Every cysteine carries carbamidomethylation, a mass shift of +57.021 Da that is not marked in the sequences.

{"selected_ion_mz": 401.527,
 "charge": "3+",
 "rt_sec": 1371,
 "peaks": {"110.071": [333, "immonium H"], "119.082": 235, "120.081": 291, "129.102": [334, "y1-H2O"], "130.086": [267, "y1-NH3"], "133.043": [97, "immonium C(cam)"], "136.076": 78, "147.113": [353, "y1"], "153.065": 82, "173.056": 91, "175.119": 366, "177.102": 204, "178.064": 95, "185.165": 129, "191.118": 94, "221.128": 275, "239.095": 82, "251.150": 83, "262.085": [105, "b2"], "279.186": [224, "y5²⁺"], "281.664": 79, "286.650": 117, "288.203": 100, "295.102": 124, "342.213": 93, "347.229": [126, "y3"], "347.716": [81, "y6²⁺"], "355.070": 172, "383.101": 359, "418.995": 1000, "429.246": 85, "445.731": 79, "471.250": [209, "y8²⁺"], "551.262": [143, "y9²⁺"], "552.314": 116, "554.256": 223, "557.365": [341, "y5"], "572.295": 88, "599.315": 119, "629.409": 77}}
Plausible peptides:
  TCCSHPLSIK (confident, 99%)
Mods: only the fixed ones | Molecular formula: C49H83N15O16S2 | Calculated mass: 1201.5584 Da | Intensity explained: 35% | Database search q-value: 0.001 | Observed mass: 1201.559 Da | Specificity: one end was not made by the enzyme | Residues the ladder does not order: C3-S4, P6-L7, S8-I9

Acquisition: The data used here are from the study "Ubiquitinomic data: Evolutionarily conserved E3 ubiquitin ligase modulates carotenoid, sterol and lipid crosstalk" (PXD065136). The sample was sourced from Phaffia rhodozyma. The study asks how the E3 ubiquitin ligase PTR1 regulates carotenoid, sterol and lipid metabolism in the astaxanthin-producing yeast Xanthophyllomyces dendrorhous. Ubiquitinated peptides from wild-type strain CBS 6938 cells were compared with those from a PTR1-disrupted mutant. The sample: strain: CBS 6938; genotype: wild type; material: cells; time: 12 h culture; extract: K-ε-GG ubiquitin remnant peptide enrichment. Protein cleavage by trypsin. The instrument was Q Exactive HF-X, and the fragmentation method was HCD.